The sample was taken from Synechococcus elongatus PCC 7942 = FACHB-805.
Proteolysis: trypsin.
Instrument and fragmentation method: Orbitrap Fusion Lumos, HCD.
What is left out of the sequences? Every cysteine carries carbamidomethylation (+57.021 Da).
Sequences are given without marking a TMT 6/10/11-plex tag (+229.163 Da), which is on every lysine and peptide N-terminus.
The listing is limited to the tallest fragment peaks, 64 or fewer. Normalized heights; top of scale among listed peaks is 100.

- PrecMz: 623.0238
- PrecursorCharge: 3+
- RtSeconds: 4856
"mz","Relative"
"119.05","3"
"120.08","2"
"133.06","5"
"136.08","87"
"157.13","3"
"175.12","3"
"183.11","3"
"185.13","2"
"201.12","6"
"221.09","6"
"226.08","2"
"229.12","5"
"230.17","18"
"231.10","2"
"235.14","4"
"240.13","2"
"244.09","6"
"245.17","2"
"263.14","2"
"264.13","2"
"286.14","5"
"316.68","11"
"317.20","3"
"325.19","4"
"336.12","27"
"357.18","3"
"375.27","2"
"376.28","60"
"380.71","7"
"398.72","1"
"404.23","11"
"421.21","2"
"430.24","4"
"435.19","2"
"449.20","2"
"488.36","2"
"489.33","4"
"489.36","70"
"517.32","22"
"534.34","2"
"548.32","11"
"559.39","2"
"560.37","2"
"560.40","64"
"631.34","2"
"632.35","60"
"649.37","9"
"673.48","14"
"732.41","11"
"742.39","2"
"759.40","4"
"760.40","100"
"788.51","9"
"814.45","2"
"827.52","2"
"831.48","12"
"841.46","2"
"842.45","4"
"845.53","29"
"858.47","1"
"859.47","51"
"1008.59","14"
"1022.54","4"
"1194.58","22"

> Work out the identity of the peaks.
y1 +K (376.28); y2 +L (489.36); y3 +A (560.40); y4 +L (673.48); y5 +D (788.51); y6 +G (845.53); y7 +Y (1008.59); b1 +S (317.20); b2 +S (404.23); b3 +L (517.32); b4 +D (632.35); b5 +Q (760.40); b6 +V (859.47); b7 +Y (1022.54); b9 +GD (1194.58); y6-H2O (827.52); b5-H2O (742.39); b6-H2O (841.46); b6-NH3 (842.45); a3 (489.33); a5 (732.41); a6 (831.48); internal-LA-CO (157.13); internal-SL-H2O (183.11); internal-LA (185.13); internal-SL (201.12); internal-YG (221.09); internal-LD (229.12); internal-VY-CO (235.14); internal-DQ (244.09); internal-VY (263.14); internal-GDL (286.14); internal-YGD (336.12); internal-LDQ (357.18); internal-VYGD (435.19); internal-YGDL (449.20); imm. Y (136.08); intact tag (230.17)

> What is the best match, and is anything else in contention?
SSLDQVYGDLALK, probability 99%